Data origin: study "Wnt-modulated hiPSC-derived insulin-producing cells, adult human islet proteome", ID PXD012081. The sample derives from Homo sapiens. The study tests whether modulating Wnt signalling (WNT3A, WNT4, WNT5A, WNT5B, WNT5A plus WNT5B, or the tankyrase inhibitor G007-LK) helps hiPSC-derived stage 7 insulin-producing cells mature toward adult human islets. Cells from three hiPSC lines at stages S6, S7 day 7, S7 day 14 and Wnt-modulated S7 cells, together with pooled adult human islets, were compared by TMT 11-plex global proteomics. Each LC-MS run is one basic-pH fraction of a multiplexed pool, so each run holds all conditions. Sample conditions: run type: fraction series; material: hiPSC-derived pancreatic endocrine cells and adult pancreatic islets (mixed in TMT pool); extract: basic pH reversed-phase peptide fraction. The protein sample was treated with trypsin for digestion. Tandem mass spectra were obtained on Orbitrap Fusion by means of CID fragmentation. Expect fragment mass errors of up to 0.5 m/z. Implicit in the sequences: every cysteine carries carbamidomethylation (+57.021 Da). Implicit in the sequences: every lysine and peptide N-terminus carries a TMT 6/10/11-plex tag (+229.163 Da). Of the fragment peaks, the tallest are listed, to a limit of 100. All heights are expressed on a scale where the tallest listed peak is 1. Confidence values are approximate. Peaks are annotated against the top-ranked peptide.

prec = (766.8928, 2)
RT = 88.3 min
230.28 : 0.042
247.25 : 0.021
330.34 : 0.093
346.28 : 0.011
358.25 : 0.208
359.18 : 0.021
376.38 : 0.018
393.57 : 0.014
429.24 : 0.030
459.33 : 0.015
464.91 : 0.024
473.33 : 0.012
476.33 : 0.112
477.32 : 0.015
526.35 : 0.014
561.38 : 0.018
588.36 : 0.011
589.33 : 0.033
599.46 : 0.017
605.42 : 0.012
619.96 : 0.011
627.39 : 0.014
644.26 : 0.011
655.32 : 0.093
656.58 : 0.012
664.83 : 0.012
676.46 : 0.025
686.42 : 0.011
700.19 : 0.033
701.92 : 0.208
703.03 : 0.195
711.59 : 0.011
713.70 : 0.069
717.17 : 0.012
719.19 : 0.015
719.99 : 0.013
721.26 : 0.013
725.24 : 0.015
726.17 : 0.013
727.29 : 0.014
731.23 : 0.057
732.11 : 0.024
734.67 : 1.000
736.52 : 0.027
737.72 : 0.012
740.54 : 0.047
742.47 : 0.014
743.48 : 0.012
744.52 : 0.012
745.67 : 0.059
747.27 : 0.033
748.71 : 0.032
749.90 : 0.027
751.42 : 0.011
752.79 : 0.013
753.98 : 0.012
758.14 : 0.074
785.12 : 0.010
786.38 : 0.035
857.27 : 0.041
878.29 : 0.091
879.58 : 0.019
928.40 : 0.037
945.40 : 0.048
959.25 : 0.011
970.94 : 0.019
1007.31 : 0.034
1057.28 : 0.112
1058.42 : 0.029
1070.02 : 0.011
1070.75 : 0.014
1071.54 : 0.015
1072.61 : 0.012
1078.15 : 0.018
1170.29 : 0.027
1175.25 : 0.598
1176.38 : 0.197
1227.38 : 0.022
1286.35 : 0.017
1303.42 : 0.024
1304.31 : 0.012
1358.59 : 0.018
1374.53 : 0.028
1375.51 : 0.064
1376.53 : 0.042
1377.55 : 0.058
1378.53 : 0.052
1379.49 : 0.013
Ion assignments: a1+ 330.34 | b1+ 358.25 | b1+ isotope 359.18 | y4+ 476.33 | y4+ isotope 477.32 | b4+ 655.32 | y6+ 676.46 | y7+ 747.27 | b5+ 786.38 | b6+ 857.27 | y8+ 878.29 | b7+ 928.40 | y9+ 1007.31 | b8+ 1057.28 | b8+ isotope 1058.42 | y11+ 1175.25 | y11+ isotope 1176.38 | b10+ 1227.38
Peptide candidates:
1) QPAEMAAELGMR, 0.99
Molecular formula: C61[13C]4H110N17[15N]O20S2; Calculated monoisotopic mass: 1531.7690 Da; Mass error: +1.4 ppm; Share of listed intensity explained: 38%; Backbone bonds with an ion: 8 of 11; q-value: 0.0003; Precursor neutral mass: 1531.771 Da